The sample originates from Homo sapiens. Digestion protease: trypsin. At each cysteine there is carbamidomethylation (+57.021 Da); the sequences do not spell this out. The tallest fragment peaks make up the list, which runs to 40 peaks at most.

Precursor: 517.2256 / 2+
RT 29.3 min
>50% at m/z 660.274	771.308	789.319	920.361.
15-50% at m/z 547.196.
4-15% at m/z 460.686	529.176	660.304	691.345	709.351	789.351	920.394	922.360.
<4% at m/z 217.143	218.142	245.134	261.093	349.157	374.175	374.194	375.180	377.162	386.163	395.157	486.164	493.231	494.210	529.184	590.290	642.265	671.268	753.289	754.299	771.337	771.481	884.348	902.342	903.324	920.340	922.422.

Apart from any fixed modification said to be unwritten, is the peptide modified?
Yes (phosphorylation on Y5).

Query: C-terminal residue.
Arginine [R].

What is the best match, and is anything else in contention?
LMELY[Phospho]ER - 99%

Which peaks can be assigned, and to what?
547.196 = y3; 660.274 = y4; 789.319 = y5; 395.157 = y5^2; 920.361 = y6; 460.686 = y6^2; 245.134 = b2; 374.175 = b3; 529.184 = y3-H2O; 642.265 = y4-H2O; 771.308 = y5-H2O; 386.163 = y5-H2O^2; 902.342 = y6-H2O; 903.324 = y6-NH3; 261.093 = internal ME; 486.164 = internal ELY[Phospho]

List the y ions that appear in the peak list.
y3, y4, y5 and y6.

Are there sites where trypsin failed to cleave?
Missed sites: 0.